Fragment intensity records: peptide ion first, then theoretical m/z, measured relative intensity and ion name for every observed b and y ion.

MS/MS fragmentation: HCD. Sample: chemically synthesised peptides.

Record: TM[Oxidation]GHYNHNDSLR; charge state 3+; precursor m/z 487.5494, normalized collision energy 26
175.119	5.0 <y1>
249.090	11.0 <b2>
306.112	2.0 <b3>
371.186	10.0 <y6^2>
375.235	11.0 <y3>
428.207	11.0 <y7^2>
429.172	8.0 <b7^2>
443.171	4.0 <b4>
486.193	8.0 <b8^2>
490.262	14.0 <y4>
509.739	12.0 <y8^2>
543.707	4.0 <b9^2>
578.268	13.0 <y9^2>
587.223	2.0 <b10^2>
604.305	27.0 <y5>
606.779	100.0 <y10^2>
680.297	15.0 <y11^2>
720.277	5.0 <b6>
741.364	4.0 <y6>
855.407	5.0 <y7>
1018.470	5.0 <y8>

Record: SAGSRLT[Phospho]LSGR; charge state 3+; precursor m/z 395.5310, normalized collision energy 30
159.076	64.0 <b2>
175.119	36.0 <y1>
232.140	16.0 <y2>
319.172	28.0 <y3>
432.257	38.0 <y4>
485.247	4.0 <y8^2>
513.758	100.0 <y9^2>
549.277	24.0 <y10^2>

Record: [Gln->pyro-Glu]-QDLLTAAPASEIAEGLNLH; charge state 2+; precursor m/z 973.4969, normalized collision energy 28
156.077	6.0 <y1>
269.161	2.0 <y2>
340.150	6.0 <b3>
383.204	9.0 <y3>
453.234	17.0 <b4>
496.288	2.0 <y4>
498.261	4.0 <y9^2>
553.309	15.0 <y5>
554.282	24.0 <b5>
625.319	13.0 <b6>
625.822	15.0 <y12^2>
661.341	5.0 <y13^2>
682.352	8.0 <y6>
696.356	13.0 <b7>
753.389	12.0 <y7>
866.473	6.0 <y8>
995.516	4.0 <y9>
1082.548	7.0 <y10>
1153.585	3.0 <y11>
1250.638	100.0 <y12>
1321.675	24.0 <y13>
1392.712	11.0 <y14>
1393.685	5.0 <b14>
1493.759	5.0 <y15>

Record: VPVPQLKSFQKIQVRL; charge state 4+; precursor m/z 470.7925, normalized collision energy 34
132.102	17.0 <y1>
197.128	33.0 <b2>
288.203	4.0 <y2>
314.711	1.0 <y5^2>
378.758	4.0 <y6^2>
387.271	7.0 <y3>
496.640	1.0 <y12^3>
515.330	32.0 <y4>
516.322	7.0 <y8^2>
528.991	100.0 <y13^3>
559.838	14.0 <y9^2>
562.014	4.0 <y14^3>
623.885	18.0 <y10^2>
628.414	26.0 <y5>
680.427	26.0 <y11^2>
744.456	14.0 <y12^2>
756.509	12.0 <y6>
792.983	55.0 <y13^2>
842.517	3.0 <y14^2>
884.568	5.0 <y7>
1031.636	4.0 <y8>
1118.668	12.0 <y9>
1246.763	5.0 <y10>
1359.847	3.0 <y11>

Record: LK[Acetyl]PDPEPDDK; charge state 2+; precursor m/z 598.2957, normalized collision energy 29
262.140	5.0 <y2>
284.197	54.0 <b2>
350.661	1.0 <y6^2>
456.701	7.0 <y8^2>
474.219	29.0 <y4>
541.754	7.0 <y9^2>
700.315	62.0 <y6>
815.342	3.0 <y7>
912.395	100.0 <y8>

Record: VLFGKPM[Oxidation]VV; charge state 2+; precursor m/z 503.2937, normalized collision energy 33
118.086	6.0 <y1>
213.160	44.0 <b2>
217.155	4.0 <y2>
364.190	3.0 <y3>
453.760	2.0 <y8^2>
461.243	100.0 <y4>
589.338	9.0 <y5>
646.359	35.0 <y6>
789.433	5.0 <b7>
793.428	100.0 <y7>
888.501	2.0 <b8>
906.512	14.0 <y8>